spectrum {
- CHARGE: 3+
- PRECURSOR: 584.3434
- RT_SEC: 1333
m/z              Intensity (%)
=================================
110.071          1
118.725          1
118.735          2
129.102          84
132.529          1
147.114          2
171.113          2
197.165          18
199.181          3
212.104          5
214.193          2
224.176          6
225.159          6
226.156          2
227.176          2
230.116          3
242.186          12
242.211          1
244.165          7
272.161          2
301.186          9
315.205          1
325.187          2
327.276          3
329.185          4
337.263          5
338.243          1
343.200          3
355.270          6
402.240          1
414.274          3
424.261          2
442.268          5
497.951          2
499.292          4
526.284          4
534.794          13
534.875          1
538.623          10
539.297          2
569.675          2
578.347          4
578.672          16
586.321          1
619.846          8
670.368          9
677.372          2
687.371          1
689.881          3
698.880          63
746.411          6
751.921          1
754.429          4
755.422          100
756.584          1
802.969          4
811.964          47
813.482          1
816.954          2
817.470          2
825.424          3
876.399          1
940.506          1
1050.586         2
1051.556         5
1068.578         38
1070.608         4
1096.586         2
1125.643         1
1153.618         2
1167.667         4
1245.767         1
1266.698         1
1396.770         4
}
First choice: KLIGTAVPQRTSPTGPK
Reliability: 99%
Other contenders: none close
Mods: none; Chemical formula: C77H135N23O23; Calculated mass: 1750.0101 Da; Error: -1.0 ppm; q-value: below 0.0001; Observed mass: 1750.008 Da
Ion assignments: 147.114 [y1+], 244.165 [y2+], 301.186 [y3+], 402.240 [y4+], 499.292 [y5+], 586.321 [y6+], 687.371 [y7+], 1068.578 [y10+], 534.794 [y10++], 619.846 [y12++], 670.368 [y13++], 1396.770 [y14+], 698.880 [y14++], 755.422 [y15++], 811.964 [y16++], 242.186 [b2+], 355.270 [b3+], 754.429 [b15++], 802.969 [b16++], 129.102 [y1-H2O+], 226.156 [y2-H2O+], 1050.586 [y10-H2O+], 1051.556 [y10-NH3+], 526.284 [y10-NH3++], 689.881 [y14-H2O++], 746.411 [y15-H2O++], 224.176 [b2-H2O+], 225.159 [b2-NH3+], 337.263 [b3-H2O+], 338.243 [b3-NH3+], 214.193 [a2+], 327.276 [a3+], 578.347 [p-H2O+++], 578.672 [p-NH3+++], 171.113 [int. IG], 199.181 [int. LI-CO], 227.176 [int. LI], 272.161 [int. IGT], 325.187 [int. VPQ], 343.200 [int. IGTA]

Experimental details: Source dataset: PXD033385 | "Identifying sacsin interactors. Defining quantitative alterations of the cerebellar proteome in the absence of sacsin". Species listed for the study: Homo sapiens and Mus musculus. The digest was prepared with trypsin. Fragmentation method: HCD.